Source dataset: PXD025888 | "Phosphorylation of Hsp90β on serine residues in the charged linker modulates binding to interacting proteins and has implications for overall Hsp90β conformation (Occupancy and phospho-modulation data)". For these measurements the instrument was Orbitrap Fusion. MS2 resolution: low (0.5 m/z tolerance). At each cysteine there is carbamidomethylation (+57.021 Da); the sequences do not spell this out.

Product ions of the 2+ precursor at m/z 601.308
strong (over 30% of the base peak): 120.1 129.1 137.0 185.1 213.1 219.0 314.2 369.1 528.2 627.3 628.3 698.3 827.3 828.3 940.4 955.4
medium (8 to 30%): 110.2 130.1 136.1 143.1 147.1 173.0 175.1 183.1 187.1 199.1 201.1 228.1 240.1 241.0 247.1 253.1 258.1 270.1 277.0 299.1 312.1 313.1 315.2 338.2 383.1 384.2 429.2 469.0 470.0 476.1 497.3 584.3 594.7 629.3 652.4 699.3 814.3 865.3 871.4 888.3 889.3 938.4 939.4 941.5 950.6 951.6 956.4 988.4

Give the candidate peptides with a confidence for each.
  VFQEAVVDER[Label:13C(6)15N(4)], firm

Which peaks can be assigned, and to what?
314.2 y2; 185.1 y1; 120.1 immonium F; 827.3 y7; 219.0 a2; 698.3 y6; 955.4 y8; 528.2 y4; 627.3 y5; 828.3 y7 isotope; 938.4 y8-NH3; 956.4 y8 isotope; 429.2 y3; 699.3 y6 isotope; 247.1 b2; 871.4 b8-NH3; 888.3 b8

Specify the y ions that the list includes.
y1, y2, y3, y4, y5, y6, y7 and y8.

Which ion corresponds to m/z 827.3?
The ion observed at m/z 827.3 is y7. It represents the last 7 residues (EAVVDER), charge 1+.